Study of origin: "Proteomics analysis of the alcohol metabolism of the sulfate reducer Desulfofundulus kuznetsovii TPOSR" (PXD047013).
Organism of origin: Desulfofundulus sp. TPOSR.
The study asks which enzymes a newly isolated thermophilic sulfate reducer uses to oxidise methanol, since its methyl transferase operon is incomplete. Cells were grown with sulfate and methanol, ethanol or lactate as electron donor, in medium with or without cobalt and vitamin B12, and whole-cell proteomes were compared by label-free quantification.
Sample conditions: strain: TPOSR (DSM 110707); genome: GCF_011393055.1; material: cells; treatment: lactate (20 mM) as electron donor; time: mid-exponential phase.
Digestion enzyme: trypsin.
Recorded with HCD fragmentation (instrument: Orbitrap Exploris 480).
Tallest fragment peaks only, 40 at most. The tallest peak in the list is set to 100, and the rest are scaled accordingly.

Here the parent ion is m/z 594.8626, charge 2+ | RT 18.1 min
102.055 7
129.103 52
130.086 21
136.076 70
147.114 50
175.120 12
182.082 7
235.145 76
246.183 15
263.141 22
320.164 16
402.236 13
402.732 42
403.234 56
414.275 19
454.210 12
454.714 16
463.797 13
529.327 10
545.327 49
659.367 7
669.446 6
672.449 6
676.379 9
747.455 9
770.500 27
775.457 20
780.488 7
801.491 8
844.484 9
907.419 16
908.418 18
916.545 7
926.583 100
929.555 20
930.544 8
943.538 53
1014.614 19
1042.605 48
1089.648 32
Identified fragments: 147.114 (y1); 246.183 (y2); 414.275 (y4); 669.446 (y6); 770.500 (y7); 926.583 (y9); 463.797 (y9²⁺); 1089.648 (y10); 545.327 (y10²⁺); 263.141 (b2); 320.164 (b3); 676.379 (b6); 775.457 (b7); 943.538 (b9); 1042.605 (b10); 129.103 (y1-H2O); 130.086 (y1-NH3); 235.145 (a2); 747.455 (a7); 1014.614 (a10); 136.076 (Y immonium)
Top candidate: VYGVTRVPAVK
Chance of being right: 99%
Modifications: none
Chemical formula: C55H93N15O14
Theoretical neutral mass: 1187.7026 Da
Precursor mass error: +6.7 ppm
Share of listed intensity explained: 72%
Bond coverage: 9 of 10
Observed mass: 1187.711 Da
Residues whose order the peaks leave open: P8-A9